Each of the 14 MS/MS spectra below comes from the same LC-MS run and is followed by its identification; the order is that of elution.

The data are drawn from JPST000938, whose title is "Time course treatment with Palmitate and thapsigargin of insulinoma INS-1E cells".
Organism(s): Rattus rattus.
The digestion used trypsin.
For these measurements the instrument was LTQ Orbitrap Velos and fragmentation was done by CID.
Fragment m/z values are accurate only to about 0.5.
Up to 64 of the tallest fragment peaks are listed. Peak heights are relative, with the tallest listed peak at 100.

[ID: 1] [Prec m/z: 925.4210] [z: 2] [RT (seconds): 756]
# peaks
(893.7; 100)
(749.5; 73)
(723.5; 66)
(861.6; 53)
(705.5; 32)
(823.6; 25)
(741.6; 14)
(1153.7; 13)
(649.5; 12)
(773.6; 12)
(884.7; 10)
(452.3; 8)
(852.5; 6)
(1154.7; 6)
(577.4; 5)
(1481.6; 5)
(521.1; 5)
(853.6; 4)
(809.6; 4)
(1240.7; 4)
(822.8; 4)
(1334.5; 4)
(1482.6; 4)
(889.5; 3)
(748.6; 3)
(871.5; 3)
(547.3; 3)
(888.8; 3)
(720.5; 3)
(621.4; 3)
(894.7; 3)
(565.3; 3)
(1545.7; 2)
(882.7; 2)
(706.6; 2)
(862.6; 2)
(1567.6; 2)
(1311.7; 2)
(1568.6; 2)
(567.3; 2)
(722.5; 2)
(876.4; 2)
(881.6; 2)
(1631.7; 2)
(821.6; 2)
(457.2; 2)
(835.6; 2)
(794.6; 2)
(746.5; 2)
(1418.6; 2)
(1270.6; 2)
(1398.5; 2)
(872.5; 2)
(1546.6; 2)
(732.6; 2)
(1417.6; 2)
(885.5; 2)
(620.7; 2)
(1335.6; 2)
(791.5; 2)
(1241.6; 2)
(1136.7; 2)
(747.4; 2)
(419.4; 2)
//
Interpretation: [Acetyl]-M[Oxidation]DSM[Oxidation]ASPGK[iTRAQ8plex]DNYR
Est. probability: 0.90
Calculated mass: 1848.8289 Da
Interpreted peaks: 452.3 -> y3, 521.1 -> b4-H2O, 567.3 -> y4, 577.4 -> y7++, 773.6 -> y11++, 1153.7 -> y7, 1154.7 -> y7 iso1, 1240.7 -> y8, 1241.6 -> y8 iso1, 1311.7 -> y9, 1398.5 -> b10, 1545.7 -> y11, 1546.6 -> y11 iso1

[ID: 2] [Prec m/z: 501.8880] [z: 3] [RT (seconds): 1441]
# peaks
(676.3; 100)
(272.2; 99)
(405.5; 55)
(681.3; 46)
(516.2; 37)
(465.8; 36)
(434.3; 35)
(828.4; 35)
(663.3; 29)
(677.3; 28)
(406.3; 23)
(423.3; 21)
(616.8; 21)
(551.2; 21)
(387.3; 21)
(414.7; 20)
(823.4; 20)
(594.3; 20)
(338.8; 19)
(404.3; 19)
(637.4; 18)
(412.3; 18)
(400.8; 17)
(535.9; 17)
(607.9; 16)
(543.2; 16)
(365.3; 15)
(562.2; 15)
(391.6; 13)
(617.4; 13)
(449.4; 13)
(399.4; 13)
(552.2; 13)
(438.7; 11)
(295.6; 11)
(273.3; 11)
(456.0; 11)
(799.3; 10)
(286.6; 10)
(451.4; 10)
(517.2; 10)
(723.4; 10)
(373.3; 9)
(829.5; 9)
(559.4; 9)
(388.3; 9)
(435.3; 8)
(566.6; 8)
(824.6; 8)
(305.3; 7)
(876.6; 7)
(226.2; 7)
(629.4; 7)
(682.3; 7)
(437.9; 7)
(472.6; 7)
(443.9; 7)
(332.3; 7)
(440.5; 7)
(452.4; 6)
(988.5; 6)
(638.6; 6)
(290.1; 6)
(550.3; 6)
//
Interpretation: [iTRAQ8plex]-EC[Carbamidomethyl]SFC[Carbamidomethyl]EDPR
Est. probability: 0.99
Calculated mass: 1502.6437 Da
Interpreted peaks: 272.2 -> y2, 338.8 -> y5++, 387.3 -> y3, 412.3 -> y6++, 414.7 -> b4++, 434.3 -> b1, 435.3 -> b1 iso1, 456.0 -> y7++, 516.2 -> y4, 517.2 -> y4 iso1, 535.9 -> y8++, 550.3 -> b6-H2O++, 559.4 -> b6++, 594.3 -> b2, 607.9 -> b7-H2O++, 616.8 -> b7++, 663.3 -> b3-H2O, 676.3 -> y5, 677.3 -> y5 iso1, 681.3 -> b3, 682.3 -> b3 iso1, 823.4 -> y6, 824.6 -> y6 iso1, 828.4 -> b4, 829.5 -> b4 iso1, 988.5 -> b5

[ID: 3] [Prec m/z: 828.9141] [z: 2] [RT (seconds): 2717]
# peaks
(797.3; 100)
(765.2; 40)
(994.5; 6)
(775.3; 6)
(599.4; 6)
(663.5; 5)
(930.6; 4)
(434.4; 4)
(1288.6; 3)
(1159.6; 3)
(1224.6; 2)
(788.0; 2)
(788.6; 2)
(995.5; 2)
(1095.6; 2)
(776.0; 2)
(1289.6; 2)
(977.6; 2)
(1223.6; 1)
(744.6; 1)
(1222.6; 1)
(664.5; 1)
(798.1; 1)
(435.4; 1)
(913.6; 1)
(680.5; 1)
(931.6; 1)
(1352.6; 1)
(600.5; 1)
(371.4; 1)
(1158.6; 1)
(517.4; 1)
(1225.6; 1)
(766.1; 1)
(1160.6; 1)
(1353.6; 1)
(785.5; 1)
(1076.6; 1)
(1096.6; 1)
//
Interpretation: [iTRAQ8plex]-EM[Oxidation]VQADVELM[Oxidation]R
Est. probability: 0.90
Calculated mass: 1655.8165 Da
Interpreted peaks: 434.4 -> b1, 663.5 -> y5, 664.5 -> y5 iso1, 994.5 -> b6, 995.5 -> b6 iso1

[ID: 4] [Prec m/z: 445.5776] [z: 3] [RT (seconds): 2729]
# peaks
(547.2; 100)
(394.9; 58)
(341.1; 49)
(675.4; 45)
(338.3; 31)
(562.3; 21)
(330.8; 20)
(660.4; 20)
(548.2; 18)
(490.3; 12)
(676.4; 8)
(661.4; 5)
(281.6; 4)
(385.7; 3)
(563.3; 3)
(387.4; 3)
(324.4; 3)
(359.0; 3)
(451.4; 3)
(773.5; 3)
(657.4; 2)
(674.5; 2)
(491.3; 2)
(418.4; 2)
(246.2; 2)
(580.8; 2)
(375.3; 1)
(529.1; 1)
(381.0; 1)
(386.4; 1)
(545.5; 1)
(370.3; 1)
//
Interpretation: [iTRAQ8plex]-EQILGDEAR
Est. probability: 0.99
Calculated mass: 1333.7144 Da
Interpreted peaks: 330.8 -> y6++, 338.3 -> b3++, 385.7 -> b4-H2O++, 387.4 -> y7++, 394.9 -> b4++, 451.4 -> y8++, 490.3 -> y4, 491.3 -> y4 iso1, 547.2 -> y5, 548.2 -> y5 iso1, 562.3 -> b2, 563.3 -> b2 iso1, 657.4 -> b3-H2O, 660.4 -> y6, 661.4 -> y6 iso1, 675.4 -> b3, 676.4 -> b3 iso1, 773.5 -> y7

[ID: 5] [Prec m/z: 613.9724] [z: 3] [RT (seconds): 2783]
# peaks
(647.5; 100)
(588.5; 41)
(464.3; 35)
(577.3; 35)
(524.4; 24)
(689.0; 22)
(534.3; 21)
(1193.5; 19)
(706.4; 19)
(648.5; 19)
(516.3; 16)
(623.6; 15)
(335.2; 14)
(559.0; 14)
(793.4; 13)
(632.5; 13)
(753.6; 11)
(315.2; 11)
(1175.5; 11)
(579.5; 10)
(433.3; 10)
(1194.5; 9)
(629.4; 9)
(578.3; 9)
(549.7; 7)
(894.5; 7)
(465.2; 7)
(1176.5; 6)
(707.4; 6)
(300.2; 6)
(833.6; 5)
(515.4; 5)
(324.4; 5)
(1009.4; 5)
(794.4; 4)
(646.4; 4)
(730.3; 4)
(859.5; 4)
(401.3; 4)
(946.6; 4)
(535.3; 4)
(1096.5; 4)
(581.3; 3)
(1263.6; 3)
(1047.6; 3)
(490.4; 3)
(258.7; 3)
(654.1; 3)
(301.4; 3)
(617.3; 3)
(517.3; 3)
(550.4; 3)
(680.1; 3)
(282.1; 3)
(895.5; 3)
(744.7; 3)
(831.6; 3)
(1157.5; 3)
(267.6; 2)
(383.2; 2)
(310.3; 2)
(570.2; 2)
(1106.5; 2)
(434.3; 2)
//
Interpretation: [iTRAQ8plex]-QTLPSDTSELEC[Carbamidomethyl]R
Est. probability: 0.99
Calculated mass: 1838.8987 Da
Interpreted peaks: 335.2 -> y2, 433.3 -> b1, 434.3 -> b1 iso1, 464.3 -> y3, 465.2 -> y3 iso1, 515.4 -> b7-H2O++, 516.3 -> b2-H2O, 524.4 -> b7++, 534.3 -> b2, 535.3 -> b2 iso1, 559.0 -> b8-H2O++, 577.3 -> y4, 578.3 -> y4 iso1, 588.5 -> y10-H2O++, 623.6 -> b9-H2O++, 629.4 -> b3-H2O, 632.5 -> b9++, 647.5 -> b3, 648.5 -> b3 iso1, 654.1 -> y11++, 689.0 -> b10++, 706.4 -> y5, 707.4 -> y5 iso1, 753.6 -> b11++, 793.4 -> y6, 794.4 -> y6 iso1, 831.6 -> b5, 833.6 -> b12++, 894.5 -> y7, 895.5 -> y7 iso1, 946.6 -> b6, 1009.4 -> y8, 1047.6 -> b7, 1096.5 -> y9, 1175.5 -> y10-H2O, 1193.5 -> y10, 1194.5 -> y10 iso1, 1263.6 -> b9

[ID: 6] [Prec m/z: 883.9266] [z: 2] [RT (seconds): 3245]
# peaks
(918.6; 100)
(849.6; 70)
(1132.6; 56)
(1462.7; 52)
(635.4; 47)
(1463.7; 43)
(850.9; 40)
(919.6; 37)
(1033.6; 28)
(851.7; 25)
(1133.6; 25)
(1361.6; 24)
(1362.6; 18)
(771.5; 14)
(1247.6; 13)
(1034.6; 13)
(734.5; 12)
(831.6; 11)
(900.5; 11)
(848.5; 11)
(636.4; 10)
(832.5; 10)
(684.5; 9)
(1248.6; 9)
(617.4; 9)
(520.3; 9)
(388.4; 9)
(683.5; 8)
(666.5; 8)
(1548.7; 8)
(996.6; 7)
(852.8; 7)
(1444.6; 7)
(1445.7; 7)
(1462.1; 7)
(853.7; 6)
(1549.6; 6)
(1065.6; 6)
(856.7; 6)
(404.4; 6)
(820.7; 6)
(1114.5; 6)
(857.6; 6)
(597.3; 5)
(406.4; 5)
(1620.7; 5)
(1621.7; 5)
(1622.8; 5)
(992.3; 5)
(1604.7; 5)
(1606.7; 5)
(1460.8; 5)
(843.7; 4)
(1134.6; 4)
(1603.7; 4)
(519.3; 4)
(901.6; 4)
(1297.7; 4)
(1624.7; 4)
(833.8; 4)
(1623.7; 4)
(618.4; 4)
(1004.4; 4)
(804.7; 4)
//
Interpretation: [iTRAQ8plex]-TNDVDFSSSTFSR
Est. probability: 0.99
Calculated mass: 1765.8426 Da
Interpreted peaks: 406.4 -> b1, 520.3 -> b2, 597.3 -> y5, 617.4 -> b3-H2O, 635.4 -> b3, 636.4 -> b3 iso1, 666.5 -> y6-H2O, 684.5 -> y6, 734.5 -> b4, 771.5 -> y7, 831.6 -> b5-H2O, 849.6 -> b5, 900.5 -> y8-H2O, 918.6 -> y8, 919.6 -> y8 iso1, 996.6 -> b6, 1033.6 -> y9, 1034.6 -> y9 iso1, 1065.6 -> b7-H2O, 1132.6 -> y10, 1133.6 -> y10 iso1, 1247.6 -> y11, 1248.6 -> y11 iso1, 1361.6 -> y12, 1362.6 -> y12 iso1

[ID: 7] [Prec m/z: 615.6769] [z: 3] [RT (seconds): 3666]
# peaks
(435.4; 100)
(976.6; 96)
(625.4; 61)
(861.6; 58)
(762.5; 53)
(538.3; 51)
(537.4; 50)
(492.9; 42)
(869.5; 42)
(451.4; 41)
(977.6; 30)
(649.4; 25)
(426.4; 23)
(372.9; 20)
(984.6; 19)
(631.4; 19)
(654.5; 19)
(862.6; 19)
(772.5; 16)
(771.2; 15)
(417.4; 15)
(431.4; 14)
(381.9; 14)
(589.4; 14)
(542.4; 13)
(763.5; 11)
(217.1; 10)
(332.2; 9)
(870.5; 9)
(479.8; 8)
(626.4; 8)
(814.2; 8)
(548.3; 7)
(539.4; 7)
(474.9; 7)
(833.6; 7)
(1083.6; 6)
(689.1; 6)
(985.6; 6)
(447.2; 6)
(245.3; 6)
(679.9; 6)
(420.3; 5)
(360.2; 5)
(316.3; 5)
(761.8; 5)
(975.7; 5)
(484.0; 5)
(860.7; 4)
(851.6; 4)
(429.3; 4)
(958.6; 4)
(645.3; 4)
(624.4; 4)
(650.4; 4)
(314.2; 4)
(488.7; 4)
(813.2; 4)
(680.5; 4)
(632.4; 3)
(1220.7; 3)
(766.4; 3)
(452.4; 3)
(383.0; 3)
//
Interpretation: [iTRAQ8plex]-DQTIVDPFSSK[iTRAQ8plex]
Est. probability: 0.99
Calculated mass: 1844.0141 Da
Interpreted peaks: 381.9 -> b4++, 420.3 -> b1, 426.4 -> y5-H2O++, 431.4 -> b5++, 435.4 -> y5++, 451.4 -> y1, 452.4 -> y1 iso1, 479.8 -> b6-H2O++, 492.9 -> y6++, 537.4 -> b7++, 538.3 -> y2, 539.4 -> y2 iso1, 542.4 -> y7++, 548.3 -> b2, 625.4 -> y3, 626.4 -> y3 iso1, 631.4 -> b3-H2O, 649.4 -> b3 or y9++, 654.5 -> b9++, 689.1 -> b10-H2O++, 762.5 -> b4, 763.5 -> b4 iso1, 772.5 -> y4, 851.6 -> y5-H2O, 861.6 -> b5, 862.6 -> b5 iso1, 869.5 -> y5, 870.5 -> y5 iso1, 958.6 -> b6-H2O, 976.6 -> b6, 977.6 -> b6 iso1, 984.6 -> y6, 985.6 -> y6 iso1, 1083.6 -> y7, 1220.7 -> b8

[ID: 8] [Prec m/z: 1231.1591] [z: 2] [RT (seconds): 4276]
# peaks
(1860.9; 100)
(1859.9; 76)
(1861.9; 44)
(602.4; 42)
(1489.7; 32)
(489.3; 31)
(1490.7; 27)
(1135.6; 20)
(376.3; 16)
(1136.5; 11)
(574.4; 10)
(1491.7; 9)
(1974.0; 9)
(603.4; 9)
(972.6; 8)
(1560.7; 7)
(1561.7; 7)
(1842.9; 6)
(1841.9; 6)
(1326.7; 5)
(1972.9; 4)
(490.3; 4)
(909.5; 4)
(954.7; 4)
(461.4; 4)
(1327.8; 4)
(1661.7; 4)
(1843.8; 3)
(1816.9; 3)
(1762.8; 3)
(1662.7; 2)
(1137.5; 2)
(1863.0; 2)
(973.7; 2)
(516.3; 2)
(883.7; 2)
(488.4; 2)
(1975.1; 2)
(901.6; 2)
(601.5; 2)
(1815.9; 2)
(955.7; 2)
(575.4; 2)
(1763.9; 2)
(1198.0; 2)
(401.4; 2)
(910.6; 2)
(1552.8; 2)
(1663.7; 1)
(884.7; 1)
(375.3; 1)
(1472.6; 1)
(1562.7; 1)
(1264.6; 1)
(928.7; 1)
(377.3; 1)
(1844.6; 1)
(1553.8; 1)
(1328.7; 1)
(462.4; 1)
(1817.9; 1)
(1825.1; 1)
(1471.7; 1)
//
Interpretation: [iTRAQ8plex]-ALIPTTAPQEPETYEDIIR
Est. probability: 0.99
Calculated mass: 2460.3055 Da
Interpreted peaks: 376.3 -> b1, 377.3 -> b1 iso1, 461.4 -> a2, 489.3 -> b2, 490.3 -> b2 iso1, 516.3 -> y4, 574.4 -> a3, 602.4 -> b3, 603.4 -> b3 iso1, 883.7 -> b6-H2O, 884.7 -> b6-H2O iso1, 901.6 -> b6, 909.5 -> y7, 910.6 -> y7 iso1, 954.7 -> b7-H2O, 955.7 -> b7-H2O iso1, 972.6 -> b7, 973.7 -> b7 iso1, 1135.6 -> y9, 1136.5 -> y9 iso1, 1326.7 -> b10, 1327.8 -> b10 iso1, 1489.7 -> y12, 1490.7 -> y12 iso1, 1552.8 -> b12, 1553.8 -> b12 iso1, 1560.7 -> y13, 1561.7 -> y13 iso1, 1661.7 -> y14, 1662.7 -> y14 iso1, 1762.8 -> y15, 1763.9 -> y15 iso1, 1816.9 -> b14, 1817.9 -> b14 iso1, 1841.9 -> y16-H2O, 1859.9 -> y16, 1860.9 -> y16 iso1, 1972.9 -> y17

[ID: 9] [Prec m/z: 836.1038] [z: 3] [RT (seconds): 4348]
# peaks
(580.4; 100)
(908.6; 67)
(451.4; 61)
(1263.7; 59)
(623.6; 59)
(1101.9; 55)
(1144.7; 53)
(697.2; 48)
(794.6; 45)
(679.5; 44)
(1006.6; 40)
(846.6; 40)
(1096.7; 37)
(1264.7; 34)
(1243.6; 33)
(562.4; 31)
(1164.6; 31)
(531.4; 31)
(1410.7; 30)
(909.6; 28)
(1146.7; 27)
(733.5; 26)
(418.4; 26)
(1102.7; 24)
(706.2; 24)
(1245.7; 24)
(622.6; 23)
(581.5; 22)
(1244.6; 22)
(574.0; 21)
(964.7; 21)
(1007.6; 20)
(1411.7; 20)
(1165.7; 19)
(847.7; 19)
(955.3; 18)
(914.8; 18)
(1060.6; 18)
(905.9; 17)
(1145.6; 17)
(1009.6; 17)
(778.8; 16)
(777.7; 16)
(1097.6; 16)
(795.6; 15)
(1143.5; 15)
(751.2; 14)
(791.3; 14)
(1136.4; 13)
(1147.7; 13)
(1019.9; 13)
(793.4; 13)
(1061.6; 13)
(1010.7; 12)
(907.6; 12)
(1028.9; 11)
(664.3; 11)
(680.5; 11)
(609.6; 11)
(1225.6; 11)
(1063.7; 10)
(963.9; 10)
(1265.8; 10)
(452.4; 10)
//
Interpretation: [iTRAQ8plex]-LLSDLC[Carbamidomethyl]GTVM[Oxidation]STNDVEK[iTRAQ8plex]
Est. probability: 0.99
Calculated mass: 2505.2916 Da
Interpreted peaks: 418.4 -> b1, 451.4 -> y1, 452.4 -> y1 iso1, 531.4 -> b2, 562.4 -> y2-H2O, 574.0 -> b8-H2O++, 580.4 -> y2, 581.5 -> y2 iso1, 622.6 -> y8++, 623.6 -> b9-H2O++, 679.5 -> y3, 680.5 -> y3 iso1, 697.2 -> b10-H2O++, 706.2 -> b10++, 733.5 -> b4, 751.2 -> y11++, 794.6 -> y4, 795.6 -> y4 iso1, 846.6 -> b5, 847.7 -> b5 iso1, 908.6 -> y5, 909.6 -> y5 iso1, 914.8 -> b14++, 963.9 -> b15++, 1006.6 -> b6, 1007.6 -> b6 iso1, 1009.6 -> y6, 1010.7 -> y6 iso1, 1028.9 -> b16++, 1063.7 -> b7, 1096.7 -> y7, 1097.6 -> y7 iso1, 1146.7 -> b8-H2O, 1147.7 -> b8-H2O iso1, 1164.6 -> b8, 1165.7 -> b8 iso1, 1243.6 -> y8, 1244.6 -> y8 iso1, 1245.7 -> b9-H2O, 1263.7 -> b9, 1264.7 -> b9 iso1, 1410.7 -> b10, 1411.7 -> b10 iso1

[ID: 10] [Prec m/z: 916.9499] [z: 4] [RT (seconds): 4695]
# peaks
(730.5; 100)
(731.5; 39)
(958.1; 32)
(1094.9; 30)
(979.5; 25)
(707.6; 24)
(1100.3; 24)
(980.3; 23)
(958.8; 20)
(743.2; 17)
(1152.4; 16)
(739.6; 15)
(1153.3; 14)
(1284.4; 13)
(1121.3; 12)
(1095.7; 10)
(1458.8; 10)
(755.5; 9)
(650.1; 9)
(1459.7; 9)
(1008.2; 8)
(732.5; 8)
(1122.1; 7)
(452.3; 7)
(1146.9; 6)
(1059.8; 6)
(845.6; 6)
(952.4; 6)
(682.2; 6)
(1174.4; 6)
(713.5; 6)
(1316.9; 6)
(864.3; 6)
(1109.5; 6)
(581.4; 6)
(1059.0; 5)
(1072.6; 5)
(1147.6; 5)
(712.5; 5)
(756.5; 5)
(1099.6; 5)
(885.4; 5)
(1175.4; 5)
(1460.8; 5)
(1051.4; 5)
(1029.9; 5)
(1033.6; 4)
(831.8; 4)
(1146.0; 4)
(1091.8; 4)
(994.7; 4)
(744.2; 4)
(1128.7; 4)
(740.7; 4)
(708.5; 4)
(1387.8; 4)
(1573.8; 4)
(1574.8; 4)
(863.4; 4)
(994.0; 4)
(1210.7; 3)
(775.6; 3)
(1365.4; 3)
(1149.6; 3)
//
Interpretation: [iTRAQ8plex]-FEAM[Oxidation]ERYDDAIQLYDRILQEDPTNTAAR
Est. probability: 0.90
Calculated mass: 3663.7782 Da
Interpreted peaks: 452.3 -> b1, 581.4 -> b2, 730.5 -> y7, 731.5 -> y7 iso1, 739.6 -> b9++, 743.2 -> y13++, 845.6 -> y8, 979.5 -> b21+++, 1033.6 -> b14++, 1059.0 -> y18++, 1094.9 -> y19++, 1152.4 -> y20++

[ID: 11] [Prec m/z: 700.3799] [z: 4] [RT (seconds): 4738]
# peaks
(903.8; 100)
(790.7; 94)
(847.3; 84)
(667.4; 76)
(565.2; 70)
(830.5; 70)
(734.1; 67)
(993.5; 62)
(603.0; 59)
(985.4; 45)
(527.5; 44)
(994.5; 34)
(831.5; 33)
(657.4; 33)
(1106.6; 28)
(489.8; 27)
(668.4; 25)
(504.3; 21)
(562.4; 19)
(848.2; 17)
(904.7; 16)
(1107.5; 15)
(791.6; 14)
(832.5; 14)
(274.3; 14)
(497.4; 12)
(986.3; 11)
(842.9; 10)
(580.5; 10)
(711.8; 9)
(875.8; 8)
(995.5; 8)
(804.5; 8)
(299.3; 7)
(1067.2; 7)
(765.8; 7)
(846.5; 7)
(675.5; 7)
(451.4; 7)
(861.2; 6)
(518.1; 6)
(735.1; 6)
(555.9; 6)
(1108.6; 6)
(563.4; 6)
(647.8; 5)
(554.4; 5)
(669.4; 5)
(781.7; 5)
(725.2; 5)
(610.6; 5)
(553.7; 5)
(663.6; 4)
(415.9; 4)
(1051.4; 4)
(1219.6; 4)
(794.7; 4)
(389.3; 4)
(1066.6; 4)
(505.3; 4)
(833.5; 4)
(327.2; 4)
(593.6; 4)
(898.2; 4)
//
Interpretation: [iTRAQ8plex]-SAVLEDDK[iTRAQ8plex]LLLYYYDDVR
Est. probability: 0.99
Calculated mass: 2797.4999 Da
Interpreted peaks: 274.3 -> y2, 389.3 -> y3, 497.4 -> y7++, 504.3 -> y4, 505.3 -> y4 iso1, 562.4 -> b3, 563.4 -> b3 iso1, 667.4 -> y5, 668.4 -> y5 iso1, 675.5 -> b4, 734.1 -> b8++, 790.7 -> b9++, 804.5 -> b5, 830.5 -> y6, 831.5 -> y6 iso1, 847.3 -> b10++, 903.8 -> b11++, 985.4 -> b12++, 993.5 -> y7, 994.5 -> y7 iso1, 1066.6 -> b13++, 1106.6 -> y8, 1107.5 -> y8 iso1, 1219.6 -> y9

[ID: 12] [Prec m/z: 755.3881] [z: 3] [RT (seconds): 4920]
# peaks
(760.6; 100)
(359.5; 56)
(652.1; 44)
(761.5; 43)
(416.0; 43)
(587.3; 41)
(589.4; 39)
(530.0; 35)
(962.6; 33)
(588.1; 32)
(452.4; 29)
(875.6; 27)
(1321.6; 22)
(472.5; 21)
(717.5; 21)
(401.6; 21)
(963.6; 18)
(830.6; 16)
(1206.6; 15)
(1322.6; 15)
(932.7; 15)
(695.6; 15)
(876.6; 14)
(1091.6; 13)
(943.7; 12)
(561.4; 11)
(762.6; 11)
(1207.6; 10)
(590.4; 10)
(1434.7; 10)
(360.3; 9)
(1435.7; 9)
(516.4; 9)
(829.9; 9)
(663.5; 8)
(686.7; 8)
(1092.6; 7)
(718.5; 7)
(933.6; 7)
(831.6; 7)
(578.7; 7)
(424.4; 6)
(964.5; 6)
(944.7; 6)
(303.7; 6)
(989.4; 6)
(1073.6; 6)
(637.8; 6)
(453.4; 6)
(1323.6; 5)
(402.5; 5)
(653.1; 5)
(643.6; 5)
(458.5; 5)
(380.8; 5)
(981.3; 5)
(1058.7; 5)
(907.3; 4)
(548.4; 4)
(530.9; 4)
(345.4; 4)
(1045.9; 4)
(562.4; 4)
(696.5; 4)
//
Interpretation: [iTRAQ8plex]-FHQLLDDESDPFDILR
Est. probability: 0.99
Calculated mass: 2263.1428 Da
Interpreted peaks: 359.5 -> b3++, 380.8 -> y6++, 401.6 -> y3, 402.5 -> y3 iso1, 416.0 -> b4++, 424.4 -> a1, 452.4 -> b1, 453.4 -> b1 iso1, 472.5 -> b5++, 516.4 -> y4, 530.0 -> b6++, 561.4 -> a2, 587.3 -> b7++, 589.4 -> b2, 590.4 -> b2 iso1, 652.1 -> b8++, 663.5 -> y5, 686.7 -> b9-H2O++, 695.6 -> b9++, 717.5 -> b3, 718.5 -> b3 iso1, 760.6 -> y6, 761.5 -> y6 iso1, 830.6 -> b4, 831.6 -> b4 iso1, 875.6 -> y7, 876.6 -> y7 iso1, 932.7 -> b13++, 943.7 -> b5, 944.7 -> b5 iso1, 962.6 -> y8, 963.6 -> y8 iso1, 1045.9 -> b15++, 1058.7 -> b6, 1073.6 -> y9-H2O, 1091.6 -> y9, 1092.6 -> y9 iso1, 1206.6 -> y10, 1207.6 -> y10 iso1, 1321.6 -> y11, 1322.6 -> y11 iso1, 1434.7 -> y12, 1435.7 -> y12 iso1

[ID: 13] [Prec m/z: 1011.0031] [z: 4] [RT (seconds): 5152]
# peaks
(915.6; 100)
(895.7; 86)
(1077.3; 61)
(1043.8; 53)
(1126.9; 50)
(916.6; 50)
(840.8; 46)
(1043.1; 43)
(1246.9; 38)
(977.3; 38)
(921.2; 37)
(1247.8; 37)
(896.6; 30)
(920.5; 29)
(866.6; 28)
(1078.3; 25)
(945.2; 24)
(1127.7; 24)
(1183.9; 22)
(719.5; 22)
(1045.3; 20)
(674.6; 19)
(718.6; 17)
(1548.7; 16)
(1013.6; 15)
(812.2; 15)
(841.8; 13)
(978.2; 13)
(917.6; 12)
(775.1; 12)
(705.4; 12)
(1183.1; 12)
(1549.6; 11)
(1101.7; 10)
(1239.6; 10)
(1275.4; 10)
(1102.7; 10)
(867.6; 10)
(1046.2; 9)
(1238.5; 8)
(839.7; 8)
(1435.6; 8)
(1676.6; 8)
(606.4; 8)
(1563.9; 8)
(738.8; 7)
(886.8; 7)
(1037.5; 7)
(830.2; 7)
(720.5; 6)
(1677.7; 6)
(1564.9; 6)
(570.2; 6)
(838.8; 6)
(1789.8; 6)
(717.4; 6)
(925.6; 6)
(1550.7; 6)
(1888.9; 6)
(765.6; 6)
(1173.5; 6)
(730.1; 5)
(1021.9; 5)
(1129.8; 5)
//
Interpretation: [iTRAQ8plex]-GEDLFM[Oxidation]C[Carbamidomethyl]M[Oxidation]DIQLVEALC[Carbamidomethyl]GFQK[iTRAQ8plex]PISTLDNR
Est. probability: 0.99
Calculated mass: 4039.9977 Da
Interpreted peaks: 606.4 -> b3, 674.6 -> y9++, 705.4 -> y6, 718.6 -> y16+++ or b9++, 719.5 -> b4, 720.5 -> b4 iso1, 775.1 -> b10++, 812.2 -> y11++, 840.8 -> y12++, 866.6 -> b5, 867.6 -> b5 iso1, 895.7 -> b12++, 915.6 -> y8, 916.6 -> y8 iso1, 945.2 -> b13++, 977.3 -> y14++, 1013.6 -> b6, 1045.3 -> b15++, 1077.3 -> y16++, 1101.7 -> b16++, 1126.9 -> y17++, 1173.5 -> b7, 1183.1 -> y18++, 1246.9 -> y19++, 1435.6 -> b9, 1548.7 -> b10, 1549.6 -> b10 iso1, 1563.9 -> b21++, 1789.8 -> b12, 1888.9 -> b13

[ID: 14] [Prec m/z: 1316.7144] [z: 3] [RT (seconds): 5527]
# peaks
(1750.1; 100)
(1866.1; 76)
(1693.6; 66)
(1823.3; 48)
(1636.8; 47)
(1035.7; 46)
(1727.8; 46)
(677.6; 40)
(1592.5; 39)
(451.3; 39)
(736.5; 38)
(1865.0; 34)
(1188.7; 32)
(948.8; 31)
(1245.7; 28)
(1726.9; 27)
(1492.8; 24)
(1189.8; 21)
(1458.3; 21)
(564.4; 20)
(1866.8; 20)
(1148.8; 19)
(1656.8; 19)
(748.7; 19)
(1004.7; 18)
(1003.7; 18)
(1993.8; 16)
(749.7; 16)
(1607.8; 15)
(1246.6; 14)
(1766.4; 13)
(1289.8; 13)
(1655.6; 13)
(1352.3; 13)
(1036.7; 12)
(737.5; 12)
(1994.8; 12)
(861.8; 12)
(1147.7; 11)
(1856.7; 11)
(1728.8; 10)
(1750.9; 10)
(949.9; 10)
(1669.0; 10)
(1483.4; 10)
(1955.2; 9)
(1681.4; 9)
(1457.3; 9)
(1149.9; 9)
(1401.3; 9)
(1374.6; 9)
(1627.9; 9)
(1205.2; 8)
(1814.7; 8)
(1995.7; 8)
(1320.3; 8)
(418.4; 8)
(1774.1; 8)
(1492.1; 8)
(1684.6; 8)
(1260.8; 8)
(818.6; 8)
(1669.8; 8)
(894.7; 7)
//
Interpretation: [iTRAQ8plex]-LGGGM[Oxidation]PGLGQGPPTDAPAVDTAEQVYISSLALLK[iTRAQ8plex]
Est. probability: 0.90
Calculated mass: 3947.1175 Da
Interpreted peaks: 418.4 -> b1, 451.3 -> y1, 564.4 -> y2, 677.6 -> y3, 736.5 -> b5, 737.5 -> b5 iso1, 748.7 -> y4, 861.8 -> y5, 948.8 -> y6, 949.9 -> y6 iso1, 1003.7 -> b8, 1035.7 -> y7, 1036.7 -> y7 iso1, 1148.8 -> y8, 1149.9 -> y8 iso1, 1188.7 -> b10, 1189.8 -> b10 iso1, 1245.7 -> b11, 1246.6 -> b11 iso1, 1260.8 -> b24-H2O++, 1352.3 -> y23++, 1457.3 -> b27++, 1636.8 -> b31++, 1726.9 -> b16, 1955.2 -> y15, 1993.8 -> b19, 1994.8 -> b19 iso1